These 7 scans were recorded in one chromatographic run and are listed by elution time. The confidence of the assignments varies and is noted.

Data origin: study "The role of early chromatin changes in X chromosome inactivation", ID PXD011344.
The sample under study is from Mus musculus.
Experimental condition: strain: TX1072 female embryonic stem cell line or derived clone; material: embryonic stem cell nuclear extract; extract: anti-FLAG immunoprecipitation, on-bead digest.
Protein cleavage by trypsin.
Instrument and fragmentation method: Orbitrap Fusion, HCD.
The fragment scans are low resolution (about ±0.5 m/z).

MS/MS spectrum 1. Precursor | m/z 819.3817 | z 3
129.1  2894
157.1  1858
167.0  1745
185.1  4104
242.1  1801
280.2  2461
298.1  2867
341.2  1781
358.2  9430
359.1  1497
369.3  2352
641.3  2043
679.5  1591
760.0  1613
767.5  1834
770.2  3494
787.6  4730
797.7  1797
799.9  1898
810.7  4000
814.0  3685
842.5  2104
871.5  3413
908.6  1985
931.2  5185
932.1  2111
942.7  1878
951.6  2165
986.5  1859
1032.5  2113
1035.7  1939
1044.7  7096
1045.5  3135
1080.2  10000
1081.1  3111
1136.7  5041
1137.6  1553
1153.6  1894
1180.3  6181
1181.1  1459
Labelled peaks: 358.2 y3 +PNK, 641.3 y6 +PSV, 986.5 y9 +QNC, 951.6 y17++, 1044.7 y19++ +GE, 1080.2 y20++ +A, 1136.7 y21++ +L, 1180.3 y22++ +S, 185.1 b2 +PS, 298.1 b3 +L, 369.3 b4 +A, 679.5 b13++, 799.9 b15++ +LQ, 908.6 b17++ +NC, 129.1 y1-H2O, 341.2 y3-NH3, 167.0 b2-H2O, 280.2 b3-H2O, 157.1 a2, 359.1 y3 isotope
Assignment: PSLAGEETDRGEDLQNCPSVPNK
Confidence: highly likely
Theoretical neutral mass: 2455.1285 Da
Mass error: -2.1 ppm
Matched intensity: 57%
Species: Mus musculus
Order taken from the database: G5-E6, E7-D13, N16-C17, P18-V20, P21-K23

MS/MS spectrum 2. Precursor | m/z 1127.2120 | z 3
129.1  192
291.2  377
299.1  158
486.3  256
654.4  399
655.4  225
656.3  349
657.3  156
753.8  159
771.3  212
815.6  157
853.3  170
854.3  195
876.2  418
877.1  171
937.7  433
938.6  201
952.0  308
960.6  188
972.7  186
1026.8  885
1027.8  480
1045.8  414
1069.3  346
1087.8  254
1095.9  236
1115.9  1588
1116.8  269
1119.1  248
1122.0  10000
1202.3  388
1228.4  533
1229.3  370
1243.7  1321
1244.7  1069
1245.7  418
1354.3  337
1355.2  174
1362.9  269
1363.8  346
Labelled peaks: 291.2 y3 +SGK, 656.3 y6 +YSD, 771.3 y7 +D, 937.7 y16++, 1202.3 y21++, 952.0 y25+++, 299.1 b3 +QGL, 1122.0 precursor-NH3+++, 657.3 y6 isotope
Assignment: QGLLDKHGKPTDN(+0.98)TPATWKQDYIDYSDSGK
Confidence: about even
Competing matches: QGLLDKHGKPTDNTPATWKQDYIDYSDSGK as its M+1 isotope (less likely); QGLLDKHGKPTDNTPATWKQ(+0.98)DYIDYSDSGK (less likely)
Species: Mus musculus

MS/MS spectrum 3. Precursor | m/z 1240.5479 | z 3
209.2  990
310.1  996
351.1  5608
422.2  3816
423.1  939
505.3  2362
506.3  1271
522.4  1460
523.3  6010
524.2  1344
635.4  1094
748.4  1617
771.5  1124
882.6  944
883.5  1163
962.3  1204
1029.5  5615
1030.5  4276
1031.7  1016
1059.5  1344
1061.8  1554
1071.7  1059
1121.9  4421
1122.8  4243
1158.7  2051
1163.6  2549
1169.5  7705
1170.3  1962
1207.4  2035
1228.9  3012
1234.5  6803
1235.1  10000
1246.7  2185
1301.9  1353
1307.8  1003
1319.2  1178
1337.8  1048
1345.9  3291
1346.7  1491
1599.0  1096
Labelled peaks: 522.4 y5, 635.4 y6 +L, 1029.5 y10, 1599.0 y29++, 1169.5 y32+++ +HAT, 1207.4 y33+++ +N, 351.1 b3 +VNH, 422.2 b4 +A, 523.3 b5 +T, 1158.7 b21++, 1345.9 b24++ +NEM, 962.3 b26+++ +PP, 505.3 b5-H2O, 1234.5 precursor-H2O+++, 423.1 b4 isotope, 524.2 b5 isotope, 1030.5 y10 isotope
Assignment: VNHATPSAAYAHSADRDWYSDNEMPPEALSQGCK as its M+1 isotope
Confidence: less likely

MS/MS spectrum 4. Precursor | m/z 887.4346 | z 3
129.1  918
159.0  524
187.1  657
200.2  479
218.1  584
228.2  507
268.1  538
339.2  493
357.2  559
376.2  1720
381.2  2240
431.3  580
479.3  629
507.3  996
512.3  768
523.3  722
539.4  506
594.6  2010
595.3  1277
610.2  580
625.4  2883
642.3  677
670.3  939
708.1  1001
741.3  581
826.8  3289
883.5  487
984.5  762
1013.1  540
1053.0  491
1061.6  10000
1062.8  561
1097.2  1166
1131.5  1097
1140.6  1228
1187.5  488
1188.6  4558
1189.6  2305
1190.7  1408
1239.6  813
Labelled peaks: 431.3 y7++, 1188.6 y10 +PDD, 594.6 y10++, 708.1 y12++ +NI, 1187.5 y21++, 187.1 b2 +VS, 1131.5 b11, 129.1 y1-H2O, 268.1 b3-H2O, 159.0 a2, 1189.6 y10 isotope
Assignment: VSVNGTDQSENINIPDDTEDLKQK as its M+1 isotope
Confidence: highly likely
Theoretical neutral mass: 2658.2620 Da
Matched intensity: 28%
Species: Mus musculus
Order taken from the database: V1-S2, N4-N11, N13-I14, P15-D17, T18-K24

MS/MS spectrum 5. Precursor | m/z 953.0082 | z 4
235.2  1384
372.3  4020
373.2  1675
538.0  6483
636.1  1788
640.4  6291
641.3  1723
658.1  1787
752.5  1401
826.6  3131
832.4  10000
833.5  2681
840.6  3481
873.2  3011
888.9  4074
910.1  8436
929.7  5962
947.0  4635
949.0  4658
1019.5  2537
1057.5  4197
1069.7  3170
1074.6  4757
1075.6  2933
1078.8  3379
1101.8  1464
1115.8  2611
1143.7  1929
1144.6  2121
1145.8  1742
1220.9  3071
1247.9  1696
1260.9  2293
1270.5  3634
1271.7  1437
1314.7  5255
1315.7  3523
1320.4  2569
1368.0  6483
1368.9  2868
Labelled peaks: 640.4 y6, 840.6 y8 +SL, 1074.6 y10 +PH, 538.0 y10++, 636.1 y12++ +PV, 1247.9 y24++, 832.4 y24+++, 1314.7 b14, 658.1 b14++, 873.2 b18++, 929.7 b19++ +I, 1078.8 b22++ +PNS, 1368.0 b28++, 1019.5 b31+++ +PHS, 1069.7 b22-H2O++, 1260.9 b26-H2O++, 641.3 y6 isotope, 1075.6 y10 isotope, 1315.7 b14 isotope
Assignment: GDGLVAPRPGSVAHPPHVIPNSPPSTPVPHSLPPSPSR as its M+1 isotope
Confidence: about even

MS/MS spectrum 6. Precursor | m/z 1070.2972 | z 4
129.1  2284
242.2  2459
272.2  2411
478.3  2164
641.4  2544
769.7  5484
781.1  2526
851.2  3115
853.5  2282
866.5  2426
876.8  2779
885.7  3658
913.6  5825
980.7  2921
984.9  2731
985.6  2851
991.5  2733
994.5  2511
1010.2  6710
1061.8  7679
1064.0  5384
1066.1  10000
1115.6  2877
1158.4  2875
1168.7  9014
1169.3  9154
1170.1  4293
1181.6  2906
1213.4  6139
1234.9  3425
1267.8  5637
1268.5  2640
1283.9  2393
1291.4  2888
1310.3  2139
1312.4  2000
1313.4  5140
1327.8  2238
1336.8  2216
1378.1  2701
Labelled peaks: 866.5 y7, 994.5 y8 +Q, 1336.8 y11 +NEV, 1310.3 y23++, 1115.6 y30+++, 1267.8 y33+++ +YYE, 1313.4 y34+++ +H, 242.2 b2 +IQ, 478.3 b4 +VH, 641.4 b5 +Y, 1064.0 b18++, 1234.9 b21++ +VQD, 1327.8 b23++ +SV, 885.7 b23+++, 1291.4 b34+++, 129.1 y1-H2O, 1378.1 b24++ or b36+++
Assignment: IQVHYYEDGNVQLVSHKDVQDSVTVSNEVQTTKEFIK as its M+1 isotope
Confidence: more likely than not
Competing matches: IQVHYYEDGN(+0.98)VQLVSHKDVQDSVTVSNEVQTTKEFIK (less likely)
The 1 Da shift has two readings: isotope or deamidation.
Species: Mus musculus

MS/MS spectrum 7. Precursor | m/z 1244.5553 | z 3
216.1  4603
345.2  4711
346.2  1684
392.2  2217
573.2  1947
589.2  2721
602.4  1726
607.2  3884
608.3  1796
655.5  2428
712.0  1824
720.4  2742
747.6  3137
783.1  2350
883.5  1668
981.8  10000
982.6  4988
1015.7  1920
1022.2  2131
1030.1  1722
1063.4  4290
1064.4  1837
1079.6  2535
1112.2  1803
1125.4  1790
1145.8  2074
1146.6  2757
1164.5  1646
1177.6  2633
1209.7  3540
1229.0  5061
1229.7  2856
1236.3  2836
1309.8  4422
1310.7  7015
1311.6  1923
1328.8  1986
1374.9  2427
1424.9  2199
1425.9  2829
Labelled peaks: 346.2 y3 +QAK, 602.4 y5 +KQ, 1079.6 y9, 1309.8 y11 +TE, 655.5 y11++, 712.0 y12++ +L, 783.1 y14++ +AA, 981.8 y18++, 1063.4 y19++ +Y, 1177.6 y21++ +NN, 1229.0 y22++ +C, 1310.7 y23++ +Y, 1374.9 y24++ +Q, 216.1 b2 +SQ, 345.2 b3 +E, 607.2 b5 +FD, 720.4 b6 +I, 883.5 b7 +Y, 589.2 b5-H2O, 1146.6 b20-H2O++, 747.6 y20+++ or y13++, 608.3 b5 isotope
Assignment: SQEFDIYTQYCNNYPN(+0.98)SVAALTECMQDKQQAK
Confidence: about even
Competing matches: SQEFDIYTQYCNN(+0.98)YPNSVAALTECMQDKQQAK (less likely); SQEFDIYTQYCN(+0.98)NYPNSVAALTECMQDKQQAK (less likely); SQEFDIYTQYCNNYPNSVAALTECMQDKQQAK as its M+1 isotope (less likely)